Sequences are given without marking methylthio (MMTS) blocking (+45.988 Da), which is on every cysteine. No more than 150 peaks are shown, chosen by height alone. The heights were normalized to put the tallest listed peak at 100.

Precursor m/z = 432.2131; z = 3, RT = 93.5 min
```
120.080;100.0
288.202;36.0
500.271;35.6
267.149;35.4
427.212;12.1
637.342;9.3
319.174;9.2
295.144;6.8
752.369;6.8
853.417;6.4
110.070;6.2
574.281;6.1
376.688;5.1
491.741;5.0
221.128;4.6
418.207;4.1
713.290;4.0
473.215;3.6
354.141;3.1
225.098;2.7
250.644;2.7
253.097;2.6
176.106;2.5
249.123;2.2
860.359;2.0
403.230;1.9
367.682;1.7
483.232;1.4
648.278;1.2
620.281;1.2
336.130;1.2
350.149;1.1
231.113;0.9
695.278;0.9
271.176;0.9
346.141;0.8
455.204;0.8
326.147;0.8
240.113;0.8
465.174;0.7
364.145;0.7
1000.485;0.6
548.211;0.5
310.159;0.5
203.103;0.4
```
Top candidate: FFFTN(deam)HPDLR - high
Modified residues: deamidation on N5
Mass error: +2.5 ppm
Backbone bonds with an ion: 8 of 9
Explained peaks: 110.070 H immonium; 120.080 F immonium; 221.128 internal-FT-CO; 231.113 internal-FT-H2O; 249.123 internal-FT; 250.644 y4++; 267.149 a2; 271.176 y2-NH3; 288.202 y2; 295.144 b2; 319.174 y5++; 336.130 internal-TN(deam)H-H2O; 350.149 internal-N(deam)HP; 354.141 internal-TN(deam)H; 367.682 y6-H2O++; 376.688 y6++; 403.230 y3; 418.207 y7-H2O++; 427.212 y7++; 465.174 internal-N(deam)HPD; 491.741 y8-H2O++; 574.281 y9++; 637.342 y5; 752.369 y6; 853.417 y7; 1000.485 y8

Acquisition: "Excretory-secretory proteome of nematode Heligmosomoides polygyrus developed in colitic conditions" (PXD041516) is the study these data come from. The sample is from Heligmosomoides polygyrus bakeri. Recorded for this sample: material: excretory-secretory products; time: L4 stage (6 days post infection). Digestion of the proteins employed trypsin. Spectrometer: LTQ Orbitrap Elite.